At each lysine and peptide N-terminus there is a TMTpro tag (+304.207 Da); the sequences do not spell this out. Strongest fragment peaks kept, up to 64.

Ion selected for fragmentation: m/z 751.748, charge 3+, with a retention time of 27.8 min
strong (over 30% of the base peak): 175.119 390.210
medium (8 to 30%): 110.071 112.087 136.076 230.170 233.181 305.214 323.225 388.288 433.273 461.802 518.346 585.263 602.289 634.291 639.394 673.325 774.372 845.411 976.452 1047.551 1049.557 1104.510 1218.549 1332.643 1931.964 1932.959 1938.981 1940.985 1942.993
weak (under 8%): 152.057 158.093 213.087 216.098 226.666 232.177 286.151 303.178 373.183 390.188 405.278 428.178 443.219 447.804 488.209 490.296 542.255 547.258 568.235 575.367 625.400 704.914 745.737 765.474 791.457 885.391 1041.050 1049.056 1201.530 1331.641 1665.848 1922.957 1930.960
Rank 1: QGKINQMATAPDSQR, 99%
Modified residues: only the fixed ones
Formula: C82[13C]14H163N25[15N]4O30S
Calculated monoisotopic mass: 2252.2192 Da
Intensity explained: 62%
Backbone bonds with an ion: 13 of 14
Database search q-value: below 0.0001
Source protein: Structural maintenance of chromosomes protein 3 (SMC3, Q9UQE7)
Precursor neutral mass: 2252.222 Da
Annotated peaks:
175.119: y1
303.178: y2
390.210: y3
602.289: y5
673.325: y6
774.372: y7
845.411: y8
976.452: y9
1104.510: y10
1218.549: y11
1331.641: y12
433.273: b1
490.296: b2
461.802: b3 2+
518.346: b4 2+
575.367: b5 2+
639.394: b6 2+
704.914: b7 2+
158.093: y1-NH3
286.151: y2-NH3
373.183: y3-NH3
488.209: y4-NH3
585.263: y5-NH3
1201.530: y11-NH3
405.278: a1
745.737: prec-H2O 3+
213.087: internal-PD
216.098: internal-SQ
428.178: internal-PDSQ
112.087: imm. R-NH3
305.214: cleaved tag
1332.643: y12 isotope

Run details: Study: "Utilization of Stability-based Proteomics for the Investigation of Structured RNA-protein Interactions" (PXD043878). The analysed material came from Homo sapiens. Recorded for this sample: strain: LNCaP; material: nuclear lysate. Digestion enzyme: trypsin. Note that the data were acquired on Orbitrap Exploris 480 with HCD fragmentation.